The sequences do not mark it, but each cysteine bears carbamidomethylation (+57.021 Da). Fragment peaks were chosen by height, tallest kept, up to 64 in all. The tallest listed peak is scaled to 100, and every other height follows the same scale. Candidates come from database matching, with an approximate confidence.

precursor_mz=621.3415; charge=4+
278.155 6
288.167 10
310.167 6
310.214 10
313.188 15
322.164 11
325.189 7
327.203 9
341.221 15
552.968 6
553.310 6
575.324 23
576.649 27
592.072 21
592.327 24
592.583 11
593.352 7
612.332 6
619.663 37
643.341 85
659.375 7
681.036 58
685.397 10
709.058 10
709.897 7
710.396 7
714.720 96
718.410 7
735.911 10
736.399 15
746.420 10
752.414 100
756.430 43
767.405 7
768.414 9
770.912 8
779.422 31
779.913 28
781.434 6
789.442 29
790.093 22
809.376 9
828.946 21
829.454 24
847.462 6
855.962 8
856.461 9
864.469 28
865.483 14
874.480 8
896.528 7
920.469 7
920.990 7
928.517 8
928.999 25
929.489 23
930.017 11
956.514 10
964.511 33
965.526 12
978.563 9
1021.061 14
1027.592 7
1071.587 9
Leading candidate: VQLTLAEAVSGTERPLAFNRPGR
How sure: 99%
Chemical formula: C108H180N34O33
Calculated monoisotopic mass: 2481.3452 Da
Mass error: -3.3 ppm
Organism: Myxococcus xanthus
Order not fixed by the main ion series: V1-Q2, G11-R14, P15-A17, F18-R23
Interpreted peaks:
278.155 6 ?
288.167 10 ?
310.167 6 ?
310.214 10 ?
313.188 15 ?
322.164 11 ?
325.189 7 ?
327.203 9 ?
341.221 15 b3
552.968 6 y15^3
553.310 6 ?
575.324 23 ?
576.649 27 y16^3
592.072 21 ?
592.327 24 ?
592.583 11 ?
593.352 7 ?
612.332 6 ?
619.663 37 y17^3
643.341 85 y18^3
659.375 7 ?
681.036 58 y19^3
685.397 10 ?
709.058 10 ?
709.897 7 ?
710.396 7 ?
714.720 96 y20^3
718.410 7 ?
735.911 10 y13^2
736.399 15 ?
746.420 10 y6
752.414 100 y21^3
756.430 43 ?
767.405 7 ?
768.414 9 b15-17^2
770.912 8 y14-17^2
779.422 31 y14^2
779.913 28 ?
781.434 6 ?
789.442 29 ?
790.093 22 ?
809.376 9 ?
828.946 21 y15^2
829.454 24 y15^2+i
847.462 6 ?
855.962 8 y16-17^2
856.461 9 y16-17^2+i
864.469 28 y16^2
865.483 14 ?
874.480 8 ?
896.528 7 ?
920.469 7 y17-17^2
920.990 7 ?
928.517 8 ?
928.999 25 y17^2
929.489 23 ?
930.017 11 ?
956.514 10 ?
964.511 33 y18^2
965.526 12 ?
978.563 9 ?
1021.061 14 y19^2
1027.592 7 y9
1071.587 9 y20^2

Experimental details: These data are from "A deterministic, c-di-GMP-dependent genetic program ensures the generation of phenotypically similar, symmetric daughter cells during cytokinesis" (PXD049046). Taxon: Myxococcus xanthus. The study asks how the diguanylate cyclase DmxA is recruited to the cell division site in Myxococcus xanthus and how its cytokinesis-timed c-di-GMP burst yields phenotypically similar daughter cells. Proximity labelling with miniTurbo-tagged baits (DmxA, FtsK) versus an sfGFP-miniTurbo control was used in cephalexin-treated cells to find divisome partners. The sample: material: cells; treatment: biotin 100 µM and cephalexin 35 µg/ml; time: 4 h; medium: 1% CTT liquid medium; extract: streptavidin enrichment of biotinylated proteins, on-bead tryptic digest. Proteins were cut into peptides with trypsin. Which instrument and fragmentation? Orbitrap Exploris 480 and HCD.